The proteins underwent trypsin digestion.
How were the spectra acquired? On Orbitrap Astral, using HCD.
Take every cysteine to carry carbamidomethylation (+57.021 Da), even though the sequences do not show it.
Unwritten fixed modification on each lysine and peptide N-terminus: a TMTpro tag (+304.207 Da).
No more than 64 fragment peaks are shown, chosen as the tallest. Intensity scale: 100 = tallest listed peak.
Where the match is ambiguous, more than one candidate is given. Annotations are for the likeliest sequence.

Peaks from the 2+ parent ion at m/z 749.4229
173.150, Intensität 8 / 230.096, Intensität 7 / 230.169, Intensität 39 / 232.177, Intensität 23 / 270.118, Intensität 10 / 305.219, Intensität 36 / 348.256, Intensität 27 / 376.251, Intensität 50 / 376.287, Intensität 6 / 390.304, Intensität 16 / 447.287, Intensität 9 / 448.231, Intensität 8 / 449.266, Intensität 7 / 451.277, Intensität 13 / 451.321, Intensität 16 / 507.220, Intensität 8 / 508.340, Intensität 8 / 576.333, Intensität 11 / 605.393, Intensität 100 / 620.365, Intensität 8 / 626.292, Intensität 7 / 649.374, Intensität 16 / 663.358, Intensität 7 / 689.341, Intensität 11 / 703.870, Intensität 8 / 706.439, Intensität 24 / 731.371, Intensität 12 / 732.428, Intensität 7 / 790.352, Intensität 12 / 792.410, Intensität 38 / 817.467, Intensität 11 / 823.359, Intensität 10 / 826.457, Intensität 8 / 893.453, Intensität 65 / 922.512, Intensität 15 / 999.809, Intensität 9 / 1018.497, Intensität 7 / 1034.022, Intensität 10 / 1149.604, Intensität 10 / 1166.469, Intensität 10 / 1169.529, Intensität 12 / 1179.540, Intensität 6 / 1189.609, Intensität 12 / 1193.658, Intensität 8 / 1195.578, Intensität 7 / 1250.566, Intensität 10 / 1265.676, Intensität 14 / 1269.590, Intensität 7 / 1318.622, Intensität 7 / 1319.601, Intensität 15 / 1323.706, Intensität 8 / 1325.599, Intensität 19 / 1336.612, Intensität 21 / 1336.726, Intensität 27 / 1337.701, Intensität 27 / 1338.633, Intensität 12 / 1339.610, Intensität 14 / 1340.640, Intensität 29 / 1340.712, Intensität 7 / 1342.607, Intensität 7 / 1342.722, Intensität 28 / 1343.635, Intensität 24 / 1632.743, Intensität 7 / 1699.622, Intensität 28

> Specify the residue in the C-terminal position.
Lysine, symbol K.

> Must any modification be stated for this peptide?
No, there is none to report.

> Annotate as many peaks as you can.
a1 = 348.256, b1 = 376.251, b2 = 447.287, y1 = 451.321, y2 = 508.340, b3 = 576.333, y3 = 605.393, b4 = 663.358, y4 = 706.439, b5 = 792.410, y5-H2O = 817.467, b6 = 893.453, y6 = 922.512

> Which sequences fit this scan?
AAESETPGK
How sure: 0.99

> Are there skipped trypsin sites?
Zero.

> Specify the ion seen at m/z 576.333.
m/z 576.333 = b3; the first 3 residues (AAE), charge 1+.

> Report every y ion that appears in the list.
y1, y2, y3, y4 and y6.

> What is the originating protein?
Ribosomal L1 domain-containing protein 1 (RSL1D1, O76021), residues 418 to 426.